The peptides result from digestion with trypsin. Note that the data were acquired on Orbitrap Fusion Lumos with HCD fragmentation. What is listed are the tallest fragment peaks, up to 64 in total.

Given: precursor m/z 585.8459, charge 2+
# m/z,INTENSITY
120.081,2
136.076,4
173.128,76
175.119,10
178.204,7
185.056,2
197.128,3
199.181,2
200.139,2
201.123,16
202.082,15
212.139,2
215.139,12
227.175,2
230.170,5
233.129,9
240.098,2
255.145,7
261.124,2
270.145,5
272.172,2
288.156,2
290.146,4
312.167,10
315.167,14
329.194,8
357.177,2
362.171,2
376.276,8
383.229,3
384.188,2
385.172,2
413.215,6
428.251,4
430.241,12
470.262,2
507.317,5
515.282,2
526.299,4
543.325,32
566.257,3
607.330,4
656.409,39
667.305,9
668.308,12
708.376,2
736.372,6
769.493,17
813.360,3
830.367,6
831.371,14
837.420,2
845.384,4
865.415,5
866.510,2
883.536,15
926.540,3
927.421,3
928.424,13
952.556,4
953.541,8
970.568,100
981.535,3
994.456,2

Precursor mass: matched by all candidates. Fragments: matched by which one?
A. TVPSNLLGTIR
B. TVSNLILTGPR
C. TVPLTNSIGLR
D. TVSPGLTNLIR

Option B, TVSNLILTGPR. b and y ions that find a matching peak: 3 for A, 12 for B, 3 for C and 5 for D.

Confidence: very strong, 99%
Ion assignments:
mz,ion
970.568,y9
173.128,a2
656.409,y6
543.325,y5
769.493,y7
201.123,b2
883.536,y8
202.082,int(SN)
315.167,int(SNL)
430.241,y4
215.139,int(LT)
175.119,y1
312.167,y3-NH3
329.194,y3
953.541,y9-NH3
255.145,y2-NH3
413.215,y4-NH3
270.145,b3-H2O
526.299,y5-NH3
428.251,int(SNLI)
952.556,y9-H2O
197.128,int(LT-H2O)
272.172,y2
866.510,y8-NH3
288.156,b3
199.181,int(LI-CO)
227.175,int(LI)
385.172,b4-NH3
384.188,b4-H2O
515.282,b5